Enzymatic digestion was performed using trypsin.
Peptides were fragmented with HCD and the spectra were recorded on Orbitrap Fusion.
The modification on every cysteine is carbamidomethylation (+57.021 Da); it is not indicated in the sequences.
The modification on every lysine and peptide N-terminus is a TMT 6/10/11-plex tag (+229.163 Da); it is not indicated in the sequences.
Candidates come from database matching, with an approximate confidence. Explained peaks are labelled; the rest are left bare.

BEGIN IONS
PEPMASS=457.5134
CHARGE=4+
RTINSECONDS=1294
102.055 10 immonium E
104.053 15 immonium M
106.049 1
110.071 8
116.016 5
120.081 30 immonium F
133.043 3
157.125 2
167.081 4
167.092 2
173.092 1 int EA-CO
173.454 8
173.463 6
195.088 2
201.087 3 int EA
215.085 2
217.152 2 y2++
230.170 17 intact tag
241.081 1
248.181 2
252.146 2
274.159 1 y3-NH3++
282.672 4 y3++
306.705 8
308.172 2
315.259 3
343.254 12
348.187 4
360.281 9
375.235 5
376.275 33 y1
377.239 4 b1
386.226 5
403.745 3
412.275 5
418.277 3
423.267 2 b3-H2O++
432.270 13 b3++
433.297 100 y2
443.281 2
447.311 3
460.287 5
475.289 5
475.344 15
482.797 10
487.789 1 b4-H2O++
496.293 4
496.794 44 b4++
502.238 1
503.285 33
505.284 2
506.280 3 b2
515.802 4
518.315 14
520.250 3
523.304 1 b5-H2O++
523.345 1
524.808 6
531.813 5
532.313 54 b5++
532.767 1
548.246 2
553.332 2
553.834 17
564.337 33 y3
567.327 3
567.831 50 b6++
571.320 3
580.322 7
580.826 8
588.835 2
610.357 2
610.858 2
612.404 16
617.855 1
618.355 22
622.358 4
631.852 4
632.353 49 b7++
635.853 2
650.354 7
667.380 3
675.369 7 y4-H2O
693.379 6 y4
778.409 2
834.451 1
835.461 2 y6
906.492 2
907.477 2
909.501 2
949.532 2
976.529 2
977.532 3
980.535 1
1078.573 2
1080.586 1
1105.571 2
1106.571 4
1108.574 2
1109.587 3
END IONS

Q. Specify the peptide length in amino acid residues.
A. 10 residues in total.

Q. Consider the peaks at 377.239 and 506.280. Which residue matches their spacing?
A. The residue matching the gap of 129.041 is glutamate (E), residue mass 129.043.

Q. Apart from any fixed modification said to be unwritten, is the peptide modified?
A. No, none to report.

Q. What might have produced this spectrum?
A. FEKEAAEMGK, very strong

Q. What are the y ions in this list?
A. y1, y2, y3, y4 and y6.

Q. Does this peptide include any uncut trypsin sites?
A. 1 found, after K3.